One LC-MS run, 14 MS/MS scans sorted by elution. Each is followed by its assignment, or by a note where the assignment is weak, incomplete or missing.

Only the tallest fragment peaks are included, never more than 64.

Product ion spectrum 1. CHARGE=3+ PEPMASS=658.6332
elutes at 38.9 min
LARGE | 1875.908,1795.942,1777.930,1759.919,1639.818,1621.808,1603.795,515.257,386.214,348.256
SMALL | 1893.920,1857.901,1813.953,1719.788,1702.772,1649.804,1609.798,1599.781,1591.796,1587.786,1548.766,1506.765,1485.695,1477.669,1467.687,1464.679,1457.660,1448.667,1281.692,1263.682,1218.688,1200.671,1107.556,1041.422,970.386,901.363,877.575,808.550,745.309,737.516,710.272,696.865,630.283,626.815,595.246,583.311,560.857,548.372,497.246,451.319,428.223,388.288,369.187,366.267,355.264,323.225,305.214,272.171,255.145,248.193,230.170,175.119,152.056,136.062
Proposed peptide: (+304.21)-K(+304.21)AS(+79.97)SS(+79.97)DDEGGPR
Certainty: 55%
Next best: (+304.21)-K(+304.21)AS(+79.97)S(+79.97)SDDEGGPR - 35%
These differ only in where the modification sits.
Annotation (best match):
175.12: y1
272.17: y2
386.21: y4
515.26: y5
630.28: y6
745.31: y7
737.52: b1
808.55: b2
255.15: y2-NH3
369.19: y4-NH3
497.25: y5-H2O
901.36: y9-H3PO4
877.58: b3-H3PO4
305.21: whole tag

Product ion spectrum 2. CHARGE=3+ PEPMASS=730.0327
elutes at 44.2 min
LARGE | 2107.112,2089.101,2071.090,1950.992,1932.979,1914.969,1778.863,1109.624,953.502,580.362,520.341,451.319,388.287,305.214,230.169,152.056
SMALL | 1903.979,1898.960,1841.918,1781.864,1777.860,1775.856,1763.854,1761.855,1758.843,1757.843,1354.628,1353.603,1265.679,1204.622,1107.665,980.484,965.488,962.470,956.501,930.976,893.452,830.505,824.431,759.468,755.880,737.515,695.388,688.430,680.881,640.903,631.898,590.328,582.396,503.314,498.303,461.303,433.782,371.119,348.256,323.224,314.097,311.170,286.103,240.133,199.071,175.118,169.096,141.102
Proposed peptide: (+304.21)-K(+304.21)EEDS(+79.97)SEDEK(+304.21)
Certainty: 80%
Next best: (+304.21)-K(+304.21)EEDSS(+79.97)EDEK(+304.21) - 10%
These differ only in where the modification sits.
Annotation (best match):
451.32: y1
580.36: y2
695.39: y3
824.43: y4
737.52: b1
433.78: b2++
498.30: b3++
893.45: y5-H2O
980.48: y6-H3PO4
1353.60: y9-H3PO4
590.33: b5-H3PO4++
755.88: b8-H3PO4++
305.21: whole tag

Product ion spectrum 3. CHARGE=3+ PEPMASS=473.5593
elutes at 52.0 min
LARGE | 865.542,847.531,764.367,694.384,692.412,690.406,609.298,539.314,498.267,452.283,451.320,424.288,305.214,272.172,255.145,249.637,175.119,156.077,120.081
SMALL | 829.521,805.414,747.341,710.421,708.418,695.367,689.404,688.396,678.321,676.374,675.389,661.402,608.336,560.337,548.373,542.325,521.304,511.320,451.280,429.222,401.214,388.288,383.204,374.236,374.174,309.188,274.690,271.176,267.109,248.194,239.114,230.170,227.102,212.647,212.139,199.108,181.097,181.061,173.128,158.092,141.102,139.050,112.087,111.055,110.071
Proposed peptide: (+304.21)-FSSS(+79.97)QPEPR
Certainty: 55%
Next best: (+304.21)-FSS(+79.97)SQPEPR - 45%
These differ only in where the modification sits.
Annotation (best match):
175.12: y1
272.17: y2
401.21: y3
498.27: y4
249.64: y4++
452.28: b1
539.31: b2
158.09: y1-NH3
255.15: y2-NH3
383.20: y3-H2O
609.30: y5-NH3
521.30: b2-H2O
608.34: b3-H2O
695.37: b4-H3PO4
424.29: a1
511.32: a2
199.11: PE-CO internal
227.10: PE internal
112.09: imm(R-NH3)
120.08: imm(F)
305.21: whole tag

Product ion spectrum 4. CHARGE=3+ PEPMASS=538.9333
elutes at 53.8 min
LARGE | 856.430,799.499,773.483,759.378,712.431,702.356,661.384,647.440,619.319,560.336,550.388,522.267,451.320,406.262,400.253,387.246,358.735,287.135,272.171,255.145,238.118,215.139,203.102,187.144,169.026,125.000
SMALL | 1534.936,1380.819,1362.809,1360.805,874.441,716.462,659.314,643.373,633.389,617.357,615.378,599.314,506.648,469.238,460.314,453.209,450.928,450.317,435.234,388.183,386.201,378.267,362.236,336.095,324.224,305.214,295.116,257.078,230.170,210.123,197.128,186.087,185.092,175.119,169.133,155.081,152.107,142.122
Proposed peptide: (+304.21)-TPGTPGT(+79.97)PSYPR
Certainty: 99%
Modified residues: a TMTpro tag on the N-terminus and phosphorylation on T7
Formula: C62[13C]7H109N16[15N]2O24P
Intensity explained: 39%
Annotation:
175.12: y1
272.17: y2
435.23: y3
522.27: y4
619.32: y5
406.26: b1
560.34: b3
661.38: b4
255.15: y2-NH3
702.36: y6-H3PO4
759.38: y7-H3PO4
856.43: y8-H3PO4
643.37: b4-H2O
378.27: a1
633.39: a4
336.10: PGT(+79.97) internal
305.21: whole tag

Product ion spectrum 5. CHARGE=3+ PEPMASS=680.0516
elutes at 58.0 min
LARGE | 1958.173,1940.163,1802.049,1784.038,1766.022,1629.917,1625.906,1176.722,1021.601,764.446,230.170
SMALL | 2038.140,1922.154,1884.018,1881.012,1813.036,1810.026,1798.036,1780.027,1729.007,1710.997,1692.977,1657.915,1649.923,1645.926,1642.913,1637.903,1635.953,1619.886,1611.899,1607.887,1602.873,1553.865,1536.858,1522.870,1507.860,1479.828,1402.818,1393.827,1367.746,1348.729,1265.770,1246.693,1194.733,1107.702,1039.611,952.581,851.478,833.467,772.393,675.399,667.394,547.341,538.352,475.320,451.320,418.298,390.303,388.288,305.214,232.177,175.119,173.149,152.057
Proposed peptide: (+304.21)-LEQK(+304.21)S(+79.97)PESK(+304.21)
Certainty: 99%
Modified residues: a TMTpro tag on the N-terminus, a TMTpro tag on K4, phosphorylation on S5 and a TMTpro tag on K9
Formula: C68[13C]21H152N15[15N]6O29P
Intensity explained: 25%
Annotation:
451.32: y1
538.35: y2
667.39: y3
764.45: y4
418.30: b1
547.34: b2
675.40: b3
1107.70: b4
833.47: y5-H3PO4
1265.77: y6-H3PO4
1393.83: y7-H3PO4
1522.87: y8-H3PO4
1176.72: b5-H3PO4
1402.82: b7-H3PO4
390.30: a1
2038.14: prec
305.21: whole tag

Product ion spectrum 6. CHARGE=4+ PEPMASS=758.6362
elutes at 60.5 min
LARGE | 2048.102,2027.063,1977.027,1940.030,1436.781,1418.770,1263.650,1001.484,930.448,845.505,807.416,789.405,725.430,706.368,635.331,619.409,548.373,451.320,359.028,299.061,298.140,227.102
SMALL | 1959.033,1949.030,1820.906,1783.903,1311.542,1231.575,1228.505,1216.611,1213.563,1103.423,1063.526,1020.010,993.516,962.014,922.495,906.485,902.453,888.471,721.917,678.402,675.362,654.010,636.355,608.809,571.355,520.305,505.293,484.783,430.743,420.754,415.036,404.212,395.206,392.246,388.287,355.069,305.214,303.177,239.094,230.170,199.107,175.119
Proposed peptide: (+304.21)-SQDATVSPGSEQSEK(+304.21)S(+79.97)PGPIVSR
Certainty: 95%
Modified residues: a TMTpro tag on the N-terminus, a TMTpro tag on K15 and phosphorylation on S16
Formula: C112[13C]14H210N31[15N]4O48P
Intensity explained: 24%
Annotation:
175.12: y1
571.36: y5
725.43: y7
1020.01: y16++
1063.53: y17++
392.25: b1
520.31: b2
635.33: b3
706.37: b4
807.42: b5
906.49: b6
993.52: b7
678.40: y10-H3PO4++
721.92: y11-H3PO4++
922.50: y15-H3PO4++
789.41: b5-H2O
888.47: b6-H2O
1216.61: b10-H2O
305.21: whole tag

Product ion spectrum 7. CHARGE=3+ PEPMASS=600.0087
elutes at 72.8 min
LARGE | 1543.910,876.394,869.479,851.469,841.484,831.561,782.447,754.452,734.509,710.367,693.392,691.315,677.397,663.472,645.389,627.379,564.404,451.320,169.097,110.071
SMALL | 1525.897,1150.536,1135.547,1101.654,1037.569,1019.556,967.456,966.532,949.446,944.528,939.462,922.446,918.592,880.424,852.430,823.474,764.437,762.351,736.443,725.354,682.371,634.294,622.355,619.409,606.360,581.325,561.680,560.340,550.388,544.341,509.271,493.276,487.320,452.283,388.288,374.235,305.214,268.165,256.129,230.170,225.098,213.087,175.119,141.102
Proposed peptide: (+304.21)-S(+79.97)LGTHSPAVLK(+304.21)
Certainty: 99%
Modified residues: a TMTpro tag on the N-terminus, phosphorylation on S1 and a TMTpro tag on K11
Formula: C65[13C]14H135N16[15N]4O24P
Intensity explained: 56%
Annotation:
451.32: y1
564.40: y2
663.47: y3
734.51: y4
831.56: y5
918.59: y6
880.42: b5
967.46: b6
1135.55: b8
487.32: b2-H3PO4
544.34: b3-H3PO4
645.39: b4-H3PO4
725.35: b4-H2O
782.45: b5-H3PO4
869.48: b6-H3PO4
949.45: b6-H2O
966.53: b7-H3PO4
1037.57: b8-H3PO4
852.43: a5
939.46: a6
141.10: PA-CO internal
169.10: PA internal
225.10: HS internal
256.13: SPA internal
268.17: PAV internal
110.07: imm(H)
305.21: whole tag

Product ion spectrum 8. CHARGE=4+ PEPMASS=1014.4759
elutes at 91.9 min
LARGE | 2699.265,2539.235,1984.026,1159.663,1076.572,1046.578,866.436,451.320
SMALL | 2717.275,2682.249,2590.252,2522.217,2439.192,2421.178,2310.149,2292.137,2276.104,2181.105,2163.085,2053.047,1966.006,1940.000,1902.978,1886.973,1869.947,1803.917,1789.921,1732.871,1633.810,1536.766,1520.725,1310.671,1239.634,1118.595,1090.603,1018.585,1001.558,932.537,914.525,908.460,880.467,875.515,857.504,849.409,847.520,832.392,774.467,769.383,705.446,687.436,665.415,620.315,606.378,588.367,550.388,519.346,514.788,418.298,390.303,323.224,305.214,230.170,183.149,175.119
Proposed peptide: (+304.21)-ITSVS(+79.97)TGNLC(+57.02)TEEQS(+79.97)PPPRPEAYPIPTQTYTR
Certainty: 70%
Next best: (+304.21)-ITSVST(+79.97)GNLC(+57.02)TEEQS(+79.97)PPPRPEAYPIPTQTYTR - 25%
These differ only in where the modification sits.
Annotation (best match):
175.12: y1
769.38: y6
866.44: y7
1076.57: y9
1239.63: y10
620.32: y10++
1310.67: y11
1536.77: y13
1789.92: y15
1886.97: y16
1984.03: y17
418.30: b1
519.35: b2
606.38: b3
705.45: b4
849.41: y7-NH3
1869.95: y16-NH3
1966.01: y17-H2O
2053.05: y18-H3PO4
2181.11: y19-H3PO4
2310.15: y20-H3PO4
2439.19: y21-H3PO4
588.37: b3-H2O
687.44: b4-H2O
774.47: b5-H3PO4
875.52: b6-H3PO4
932.54: b7-H3PO4
1046.58: b8-H3PO4
1159.66: b9-H3PO4
390.30: a1
305.21: whole tag

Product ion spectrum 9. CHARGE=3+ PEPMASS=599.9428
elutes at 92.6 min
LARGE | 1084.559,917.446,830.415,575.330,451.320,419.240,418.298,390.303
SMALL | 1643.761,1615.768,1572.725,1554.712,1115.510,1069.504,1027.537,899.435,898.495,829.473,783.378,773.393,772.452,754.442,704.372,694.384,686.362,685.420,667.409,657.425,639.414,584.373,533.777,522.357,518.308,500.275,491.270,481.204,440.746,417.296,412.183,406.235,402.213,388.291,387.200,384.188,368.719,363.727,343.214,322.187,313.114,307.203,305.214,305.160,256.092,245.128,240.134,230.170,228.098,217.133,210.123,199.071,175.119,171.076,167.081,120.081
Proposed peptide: (+304.21)-LPS(+79.97)TSGS(+79.97)EGVPFR
Certainty: 85%
Next best: (+304.21)-LPST(+79.97)SGS(+79.97)EGVPFR - 15%
These differ only in where the modification sits.
Modified residues: a TMTpro tag on the N-terminus, phosphorylation on S3 and phosphorylation on S7
Formula: C66[13C]7H119N17[15N]2O29P2
Intensity explained: 65%
Annotation (best match):
175.12: y1
322.19: y2
419.24: y3
210.12: y3++
518.31: y4
575.33: y5
704.37: y6
418.30: b1
305.16: y2-NH3
402.21: y3-NH3
686.36: y6-H2O
773.39: y7-H3PO4
387.20: y7-H3PO4++
830.42: y8-H3PO4
917.45: y9-H3PO4
584.37: b3-H3PO4
685.42: b4-H3PO4
772.45: b5-H3PO4
829.47: b6-H3PO4
390.30: a1
217.13: PF-CO internal
245.13: PF internal
120.08: imm(F)
305.21: whole tag

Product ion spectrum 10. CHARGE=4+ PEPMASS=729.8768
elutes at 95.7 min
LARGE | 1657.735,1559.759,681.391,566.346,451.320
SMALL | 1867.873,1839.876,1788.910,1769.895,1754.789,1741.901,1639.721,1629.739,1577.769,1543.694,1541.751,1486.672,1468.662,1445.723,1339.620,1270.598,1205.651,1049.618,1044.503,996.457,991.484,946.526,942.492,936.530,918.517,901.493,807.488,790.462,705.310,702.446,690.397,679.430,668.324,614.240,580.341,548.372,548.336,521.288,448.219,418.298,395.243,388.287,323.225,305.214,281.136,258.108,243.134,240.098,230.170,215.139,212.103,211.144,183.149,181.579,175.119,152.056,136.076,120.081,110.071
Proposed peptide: (+304.21)-TDSVRT(+79.97)PESEGNPLLEQLDK(+304.21)
Certainty: 65%
Next best: (+304.21)-TDS(+79.97)VRTPESEGNPLLEQLDK(+304.21) - 30%
These differ only in where the modification sits.
Annotation (best match):
451.32: y1
566.35: y2
679.43: y3
807.49: y4
936.53: y5
1049.62: y6
521.29: b2
1044.50: b6
1270.60: b8
1486.67: b10
1543.69: b11
1657.74: b12
1754.79: b13
1867.87: b14
548.34: y2-H2O
790.46: y4-NH3
395.24: y4-H2O++
918.52: y5-H2O
946.53: b6-H3PO4
1339.62: b9-H2O
1468.66: b10-H2O
1445.72: b11-H3PO4
1559.76: b12-H3PO4
1639.72: b12-H2O
1769.90: b14-H3PO4
1629.74: a12
1839.88: a14
183.15: PL-CO internal
211.14: PL internal
212.10: NP internal
215.14: LE-CO internal
240.10: EQ-H2O internal
243.13: LE internal
258.11: EQ internal
614.24: PESEGN internal
305.21: whole tag

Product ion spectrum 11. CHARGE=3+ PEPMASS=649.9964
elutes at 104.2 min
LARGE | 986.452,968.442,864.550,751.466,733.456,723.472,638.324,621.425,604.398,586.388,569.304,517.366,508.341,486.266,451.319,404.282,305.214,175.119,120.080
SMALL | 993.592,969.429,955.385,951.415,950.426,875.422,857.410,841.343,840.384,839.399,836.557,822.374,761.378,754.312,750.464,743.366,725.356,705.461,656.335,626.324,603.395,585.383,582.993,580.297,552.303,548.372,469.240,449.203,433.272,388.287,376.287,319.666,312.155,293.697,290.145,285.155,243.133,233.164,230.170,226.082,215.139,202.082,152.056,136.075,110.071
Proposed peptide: (+304.21)-VISFIENSST(+79.97)PVDR
Certainty: 98%
Modified residues: a TMTpro tag on the N-terminus and phosphorylation on T10
Formula: C76[13C]7H136N19[15N]2O30P
Intensity explained: 72%
Annotation:
175.12: y1
290.15: y2
486.27: y4
754.31: y6
841.34: y7
955.39: y8
404.28: b1
517.37: b2
604.40: b3
751.47: b4
864.55: b5
993.59: b6
469.24: y4-NH3
569.30: y5-H3PO4
285.16: y5-H3PO4++
656.34: y6-H3PO4
743.37: y7-H3PO4
857.41: y8-H3PO4
986.45: y9-H3PO4
586.39: b3-H2O
733.46: b4-H2O
376.29: a1
723.47: a4
836.56: a5
202.08: NS internal
215.14: IE-CO internal
243.13: IE internal
312.16: PVD internal
120.08: imm(F)
305.21: whole tag

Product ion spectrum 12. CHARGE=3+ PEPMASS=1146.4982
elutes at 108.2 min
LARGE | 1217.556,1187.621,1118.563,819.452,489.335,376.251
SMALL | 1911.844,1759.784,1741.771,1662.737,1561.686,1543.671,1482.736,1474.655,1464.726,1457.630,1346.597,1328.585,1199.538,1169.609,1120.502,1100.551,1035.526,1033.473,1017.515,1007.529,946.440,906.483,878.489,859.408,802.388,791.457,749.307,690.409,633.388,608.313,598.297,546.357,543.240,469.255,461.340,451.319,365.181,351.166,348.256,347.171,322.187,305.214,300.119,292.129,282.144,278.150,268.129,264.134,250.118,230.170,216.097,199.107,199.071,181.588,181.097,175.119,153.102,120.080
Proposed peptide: (+304.21)-AIGSGESET(+79.97)PPST(+79.97)PTSQEPSSSGGFEFFR
Certainty: 75%
Next best: (+304.21)-AIGSGESET(+79.97)PPS(+79.97)TPTSQEPSSSGGFEFFR - 25%
These differ only in where the modification sits.
Annotation (best match):
175.12: y1
322.19: y2
469.26: y3
598.30: y4
802.39: y6
859.41: y7
946.44: y8
1033.47: y9
1120.50: y10
1217.56: y11
1346.60: y12
1474.66: y13
1561.69: y14
1662.74: y15
1759.78: y16
376.25: b1
489.34: b2
546.36: b3
633.39: b4
690.41: b5
819.45: b6
906.48: b7
1035.53: b8
1199.54: y11-H2O
1328.59: y12-H2O
1457.63: y13-NH3
1543.67: y14-H2O
1741.77: y16-H2O
1017.52: b8-H2O
1118.56: b9-H3PO4
348.26: a1
461.34: a2
791.46: a6
878.49: a7
1007.53: a8
181.10: PT-H2O internal
199.11: PT internal
216.10: SQ internal
264.13: PPS-H2O internal
282.14: PPS internal
543.24: PTSQE internal
120.08: imm(F)
305.21: whole tag

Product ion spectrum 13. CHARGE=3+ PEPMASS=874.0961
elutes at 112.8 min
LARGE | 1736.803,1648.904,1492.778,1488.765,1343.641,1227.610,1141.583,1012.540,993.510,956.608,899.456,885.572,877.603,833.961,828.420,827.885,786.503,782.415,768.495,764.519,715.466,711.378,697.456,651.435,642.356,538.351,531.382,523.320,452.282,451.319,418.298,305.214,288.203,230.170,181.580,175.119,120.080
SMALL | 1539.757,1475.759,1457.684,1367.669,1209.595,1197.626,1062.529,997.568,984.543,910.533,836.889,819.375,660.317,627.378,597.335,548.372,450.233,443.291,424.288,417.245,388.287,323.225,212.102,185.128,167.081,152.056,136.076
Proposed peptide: (+304.21)-LIPSAVAT(+79.97)GTFSPNAS(+79.97)PGAEIR
Certainty: 55%
Next best: (+304.21)-LIPSAVATGT(+79.97)FSPNAS(+79.97)PGAEIR - 30%; (+304.21)-LIPSAVATGTFS(+79.97)PNAS(+79.97)PGAEIR - 15%
These differ only in where the modification sits.
Annotation (best match):
175.12: y1
288.20: y2
417.25: y3
642.36: y6
418.30: b1
531.38: b2
715.47: b4
786.50: b5
885.57: b6
956.61: b7
711.38: y7-H3PO4
782.42: y8-H3PO4
993.51: y10-H3PO4
1227.61: y12-H3PO4
819.38: y16-H3PO4++
1736.80: y17-H3PO4
697.46: b4-H2O
768.50: b5-H2O
120.08: imm(F)
305.21: whole tag

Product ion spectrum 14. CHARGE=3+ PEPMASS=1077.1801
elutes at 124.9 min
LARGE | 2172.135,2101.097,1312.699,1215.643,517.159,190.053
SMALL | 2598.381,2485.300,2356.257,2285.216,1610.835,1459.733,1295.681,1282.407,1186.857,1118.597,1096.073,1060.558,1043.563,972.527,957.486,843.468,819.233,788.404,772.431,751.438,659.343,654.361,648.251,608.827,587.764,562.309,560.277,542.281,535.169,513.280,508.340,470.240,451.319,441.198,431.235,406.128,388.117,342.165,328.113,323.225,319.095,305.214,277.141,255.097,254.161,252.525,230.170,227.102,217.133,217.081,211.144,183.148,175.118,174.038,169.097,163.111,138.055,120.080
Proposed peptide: (+42.01)-M(+15.99)ESELEALAPRPAS(+79.97)PAEPPFQALVEAAGGR
Certainty: 90%
Modified residues: acetylation on the N-terminus, oxidation on M1 and phosphorylation on S14
Formula: C137H218N37O49PS
Intensity explained: 52%
Annotation:
175.12: y1
431.24: y5
560.28: y6
659.34: y7
772.43: y8
843.47: y9
1118.60: y11
1215.64: y12
1312.70: y13
190.05: b1
319.10: b2
406.13: b3
535.17: b4
648.25: b5
1295.68: y13-NH3
255.10: b2-CH4SO
388.12: b3-H2O
517.16: b4-H2O
169.10: AP internal
217.08: ES internal
227.10: EP internal
254.16: PR internal
470.24: PPFQ internal
654.36: PPFQAL internal
120.08: imm(F)

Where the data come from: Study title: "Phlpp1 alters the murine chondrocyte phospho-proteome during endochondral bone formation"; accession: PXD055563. The sample derives from Mus musculus. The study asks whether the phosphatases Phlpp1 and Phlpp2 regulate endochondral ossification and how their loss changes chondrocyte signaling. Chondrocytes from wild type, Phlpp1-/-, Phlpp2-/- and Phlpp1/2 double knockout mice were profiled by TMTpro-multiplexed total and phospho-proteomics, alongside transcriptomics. Conditions of this sample: material: chondrocytes; extract: phosphopeptide enriched (Fe-NTA); fraction: 03. The protease here was trypsin. Instrument | Orbitrap Fusion Lumos.